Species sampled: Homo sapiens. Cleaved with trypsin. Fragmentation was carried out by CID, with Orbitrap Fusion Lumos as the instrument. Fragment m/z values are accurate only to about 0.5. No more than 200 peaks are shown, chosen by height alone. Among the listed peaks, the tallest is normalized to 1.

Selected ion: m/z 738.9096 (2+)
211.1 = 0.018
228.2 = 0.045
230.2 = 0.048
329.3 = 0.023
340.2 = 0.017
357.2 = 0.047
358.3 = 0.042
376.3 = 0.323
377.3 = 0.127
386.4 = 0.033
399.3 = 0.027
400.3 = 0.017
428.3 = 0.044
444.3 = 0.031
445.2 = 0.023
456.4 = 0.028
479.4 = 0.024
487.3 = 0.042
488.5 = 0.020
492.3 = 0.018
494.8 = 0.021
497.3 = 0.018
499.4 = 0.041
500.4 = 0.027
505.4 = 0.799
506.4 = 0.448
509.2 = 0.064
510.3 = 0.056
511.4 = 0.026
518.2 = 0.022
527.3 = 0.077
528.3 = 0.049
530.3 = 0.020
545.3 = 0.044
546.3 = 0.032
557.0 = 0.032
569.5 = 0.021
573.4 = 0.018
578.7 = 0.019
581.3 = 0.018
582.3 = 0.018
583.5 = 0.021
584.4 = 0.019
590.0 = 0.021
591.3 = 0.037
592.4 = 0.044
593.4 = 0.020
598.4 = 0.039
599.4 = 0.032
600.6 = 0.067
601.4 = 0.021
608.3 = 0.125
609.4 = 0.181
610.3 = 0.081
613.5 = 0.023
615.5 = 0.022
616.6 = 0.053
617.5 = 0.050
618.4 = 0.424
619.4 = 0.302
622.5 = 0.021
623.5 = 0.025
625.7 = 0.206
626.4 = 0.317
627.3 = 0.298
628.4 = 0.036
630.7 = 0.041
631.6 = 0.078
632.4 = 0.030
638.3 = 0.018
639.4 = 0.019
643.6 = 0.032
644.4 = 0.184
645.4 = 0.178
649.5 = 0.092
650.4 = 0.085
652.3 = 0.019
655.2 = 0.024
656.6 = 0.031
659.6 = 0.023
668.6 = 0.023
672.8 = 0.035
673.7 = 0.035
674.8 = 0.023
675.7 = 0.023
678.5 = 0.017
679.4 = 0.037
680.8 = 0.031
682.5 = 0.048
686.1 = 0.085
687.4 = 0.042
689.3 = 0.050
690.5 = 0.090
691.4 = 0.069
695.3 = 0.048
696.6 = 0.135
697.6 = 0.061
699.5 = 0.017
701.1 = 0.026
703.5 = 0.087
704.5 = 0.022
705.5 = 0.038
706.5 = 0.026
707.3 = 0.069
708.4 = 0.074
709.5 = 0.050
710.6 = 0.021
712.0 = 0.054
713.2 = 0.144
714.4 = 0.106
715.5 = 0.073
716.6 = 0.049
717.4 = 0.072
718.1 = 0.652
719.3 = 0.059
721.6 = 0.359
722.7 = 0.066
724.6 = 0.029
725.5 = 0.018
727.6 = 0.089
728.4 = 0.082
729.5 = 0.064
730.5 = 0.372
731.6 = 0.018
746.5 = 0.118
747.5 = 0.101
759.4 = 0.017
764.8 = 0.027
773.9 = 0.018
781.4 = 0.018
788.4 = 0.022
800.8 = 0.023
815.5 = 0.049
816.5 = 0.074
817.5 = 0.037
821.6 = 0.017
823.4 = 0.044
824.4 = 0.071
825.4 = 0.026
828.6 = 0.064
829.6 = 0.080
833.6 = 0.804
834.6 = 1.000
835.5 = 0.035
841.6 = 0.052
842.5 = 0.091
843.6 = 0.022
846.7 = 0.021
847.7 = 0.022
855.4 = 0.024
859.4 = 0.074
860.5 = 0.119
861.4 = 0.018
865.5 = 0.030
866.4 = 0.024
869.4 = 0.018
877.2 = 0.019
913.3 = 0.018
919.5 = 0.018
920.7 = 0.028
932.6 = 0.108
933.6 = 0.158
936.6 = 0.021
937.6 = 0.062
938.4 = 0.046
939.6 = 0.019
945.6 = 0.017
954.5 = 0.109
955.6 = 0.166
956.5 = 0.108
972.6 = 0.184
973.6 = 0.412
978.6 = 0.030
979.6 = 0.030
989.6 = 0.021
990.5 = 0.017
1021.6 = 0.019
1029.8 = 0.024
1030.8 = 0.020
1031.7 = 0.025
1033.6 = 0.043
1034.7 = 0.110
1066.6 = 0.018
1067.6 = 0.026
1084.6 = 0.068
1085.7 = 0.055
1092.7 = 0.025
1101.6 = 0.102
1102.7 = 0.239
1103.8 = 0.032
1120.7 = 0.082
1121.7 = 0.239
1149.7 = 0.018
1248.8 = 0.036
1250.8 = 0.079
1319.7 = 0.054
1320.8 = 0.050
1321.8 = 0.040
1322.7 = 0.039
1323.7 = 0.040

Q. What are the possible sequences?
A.
1. NLESTVSQIEK[TMT6plex] (very high)

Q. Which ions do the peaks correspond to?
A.
y5+ 833.6
y2+ 505.4
y3+ 618.4
y1+ 376.3
b6-H2O+ 626.4
y8-H2O+ 1102.7
y9++ 625.7
b6+ 644.4
b9+ 972.6
b9-NH3+ 955.6
y4+ 746.5
b9-H2O+ 954.5
y6+ 932.6
b9-NH3+ isotope 956.5
b10+ 1101.6
b8-NH3+ 842.5
y8+ 1120.7
b5-H2O+ 527.3
b8+ 859.4
y5-NH3+ 816.5
b10-NH3+ 1084.6
b10-NH3+ isotope 1085.7
y5-H2O+ 815.5
b3+ 357.2
b2+ 228.2
b5+ 545.3
y7+ 1033.6
y2-H2O+ 487.3
y5-NH3+ isotope 817.5
y8-H2O+ isotope 1103.8
b4+ 444.3
a3+ 329.3
b8-NH3+ isotope 843.6

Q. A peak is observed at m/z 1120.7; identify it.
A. You are looking at y8+ at m/z 1120.7, which corresponds to the last 8 residues (STVSQIEK), charge 1+.